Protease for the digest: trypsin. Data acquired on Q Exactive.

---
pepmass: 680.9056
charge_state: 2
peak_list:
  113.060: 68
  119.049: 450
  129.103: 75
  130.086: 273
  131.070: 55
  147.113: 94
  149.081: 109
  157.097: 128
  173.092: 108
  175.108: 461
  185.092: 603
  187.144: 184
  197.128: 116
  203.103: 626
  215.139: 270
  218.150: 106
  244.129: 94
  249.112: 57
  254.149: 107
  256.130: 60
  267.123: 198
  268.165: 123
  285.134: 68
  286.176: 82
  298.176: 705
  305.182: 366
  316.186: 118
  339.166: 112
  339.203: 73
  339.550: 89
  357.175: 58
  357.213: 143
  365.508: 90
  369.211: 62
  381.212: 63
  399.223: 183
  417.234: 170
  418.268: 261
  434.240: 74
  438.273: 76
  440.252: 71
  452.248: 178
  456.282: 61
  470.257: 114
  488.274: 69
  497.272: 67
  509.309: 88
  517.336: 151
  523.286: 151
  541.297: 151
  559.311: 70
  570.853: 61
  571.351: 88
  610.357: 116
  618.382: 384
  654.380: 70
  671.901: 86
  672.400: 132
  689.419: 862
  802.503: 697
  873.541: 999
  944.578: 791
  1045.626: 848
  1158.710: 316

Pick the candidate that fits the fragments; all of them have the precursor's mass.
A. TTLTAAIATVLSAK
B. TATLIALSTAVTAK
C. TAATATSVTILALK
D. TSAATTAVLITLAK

A. How many b and y ions does each candidate match? 17 for A, 5 for B, 3 for C and 2 for D.

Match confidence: very high
Ion assignments: 147.113 = y1, 218.150 = y2, 305.182 = y3, 418.268 = y4, 517.336 = y5, 618.382 = y6, 689.419 = y7, 802.503 = y8, 873.541 = y9, 944.578 = y10, 1045.626 = y11, 1158.710 = y12, 203.103 = b2, 316.186 = b3, 417.234 = b4, 488.274 = b5, 559.311 = b6, 129.103 = y1-H2O, 130.086 = y1-NH3, 570.853 = y12-H2O²⁺, 571.351 = y12-NH3²⁺, 185.092 = b2-H2O, 298.176 = b3-H2O, 399.223 = b4-H2O, 470.257 = b5-H2O, 541.297 = b6-H2O, 654.380 = b7-H2O, 175.108 = a2, 671.901 = prec-H2O²⁺, 173.092 = internal-TA, 187.144 = internal-TL-CO, 197.128 = internal-TL-H2O, 215.139 = internal-TL, 244.129 = internal-TAA, 268.165 = internal-LTA-H2O, 286.176 = internal-LTA, 357.213 = internal-LTAA, 672.400 = prec-H2O²⁺+i